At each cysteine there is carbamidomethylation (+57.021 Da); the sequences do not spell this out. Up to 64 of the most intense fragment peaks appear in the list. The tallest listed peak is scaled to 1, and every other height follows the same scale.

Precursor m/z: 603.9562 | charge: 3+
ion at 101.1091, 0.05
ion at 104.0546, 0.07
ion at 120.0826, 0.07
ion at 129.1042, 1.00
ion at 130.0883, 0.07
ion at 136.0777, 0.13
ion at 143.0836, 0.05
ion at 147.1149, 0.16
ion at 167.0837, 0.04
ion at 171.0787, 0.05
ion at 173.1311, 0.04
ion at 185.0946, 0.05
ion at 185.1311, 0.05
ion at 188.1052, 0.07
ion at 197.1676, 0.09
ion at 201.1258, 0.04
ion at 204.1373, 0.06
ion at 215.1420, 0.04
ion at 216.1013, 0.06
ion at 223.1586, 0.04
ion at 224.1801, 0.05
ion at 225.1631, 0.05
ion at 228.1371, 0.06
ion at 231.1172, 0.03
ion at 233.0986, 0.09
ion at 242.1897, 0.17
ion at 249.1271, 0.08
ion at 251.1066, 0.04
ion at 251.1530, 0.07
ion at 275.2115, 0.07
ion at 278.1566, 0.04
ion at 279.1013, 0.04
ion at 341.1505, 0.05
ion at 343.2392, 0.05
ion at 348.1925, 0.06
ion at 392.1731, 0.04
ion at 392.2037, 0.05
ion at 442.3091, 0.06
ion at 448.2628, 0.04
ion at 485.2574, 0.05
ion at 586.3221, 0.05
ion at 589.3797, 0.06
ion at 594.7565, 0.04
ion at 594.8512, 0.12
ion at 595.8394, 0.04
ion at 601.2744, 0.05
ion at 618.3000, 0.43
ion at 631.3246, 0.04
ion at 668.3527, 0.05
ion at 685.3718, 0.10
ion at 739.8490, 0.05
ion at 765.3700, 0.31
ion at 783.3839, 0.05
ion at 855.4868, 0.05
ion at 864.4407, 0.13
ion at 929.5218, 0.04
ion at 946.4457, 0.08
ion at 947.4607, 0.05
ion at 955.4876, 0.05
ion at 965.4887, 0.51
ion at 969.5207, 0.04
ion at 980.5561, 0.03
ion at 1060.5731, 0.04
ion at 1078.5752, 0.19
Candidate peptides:
#1 EFGMSAAM(ox)NGISLHGGSK: 35%
#2 EFGM(ox)SAAMNGISLHGGSK: 25%
Localization is not certain.
Measured neutral mass: 1808.847 Da
Explained peaks (best match):
imm. K 101.1091
imm. M 104.0546
imm. F 120.0826
y1-18 129.1042
y1-17 130.0883
y1 147.1149
a2 249.1271
y4 348.1925
y5 485.2574
y7 685.3718
y9 855.4868
y10 969.5207
Probable co-eluting peptide: KLTVFPENMK (2+), giving b2 242.1897, y2 278.1566, b3 343.2392, y3 392.2037, b4 442.3091, b5 589.3797, y5 618.3000, y6 765.3700, y7 864.4407, b8 929.5218, y8 965.4887, y9 1078.5752

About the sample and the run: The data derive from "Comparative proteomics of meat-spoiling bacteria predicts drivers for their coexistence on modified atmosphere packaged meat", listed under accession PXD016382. Peptides were generated by digestion with trypsin. Note that the data were acquired on Q Exactive HF-X with HCD fragmentation.